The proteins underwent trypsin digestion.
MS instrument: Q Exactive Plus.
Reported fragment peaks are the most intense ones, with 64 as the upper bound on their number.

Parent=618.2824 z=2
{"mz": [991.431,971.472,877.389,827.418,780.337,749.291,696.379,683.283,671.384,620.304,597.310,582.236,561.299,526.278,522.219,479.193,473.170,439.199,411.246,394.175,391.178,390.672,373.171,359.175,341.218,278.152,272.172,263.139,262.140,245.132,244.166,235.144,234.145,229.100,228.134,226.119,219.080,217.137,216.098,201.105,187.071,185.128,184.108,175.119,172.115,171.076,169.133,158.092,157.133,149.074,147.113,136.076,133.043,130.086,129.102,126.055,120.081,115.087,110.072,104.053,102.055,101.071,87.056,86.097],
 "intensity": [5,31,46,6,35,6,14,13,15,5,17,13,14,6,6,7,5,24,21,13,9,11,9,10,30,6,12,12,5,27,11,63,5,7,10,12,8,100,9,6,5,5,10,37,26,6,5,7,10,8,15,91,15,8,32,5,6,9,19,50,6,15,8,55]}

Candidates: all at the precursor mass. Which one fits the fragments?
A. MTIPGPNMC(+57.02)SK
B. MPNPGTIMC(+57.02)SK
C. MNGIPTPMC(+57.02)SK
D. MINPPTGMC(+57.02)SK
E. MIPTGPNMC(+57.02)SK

The peptide is MINPPTGMC(+57.02)SK (D). Matched b and y ions: 4 for A, 4 for B, 3 for C, 12 for D and 6 for E.

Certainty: near certain
Peak labels: 86.097 = Imm-L/I, 87.056 = Imm-N, 104.053 = Imm-M, 129.102 = y1-H2O+, 130.086 = y1-NH3+, 133.043 = Imm-C(cam), 147.113 = y1+, 217.137 = a2+, 234.145 = y2+, 245.132 = b2+, 359.175 = b3+, 390.672 = y7++, 394.175 = y3+, 439.199 = y8++, 582.236 = y5+, 683.283 = y6+, 780.337 = y7+, 877.389 = y8+, 991.431 = y9+
Apparently also in the isolation window: YVGSMVADVHR (2+), giving 175.119 = y1+, 263.139 = b2+, 411.246 = y3+, 597.310 = y5+, 696.379 = y6+, 827.418 = y7+, 971.472 = y9+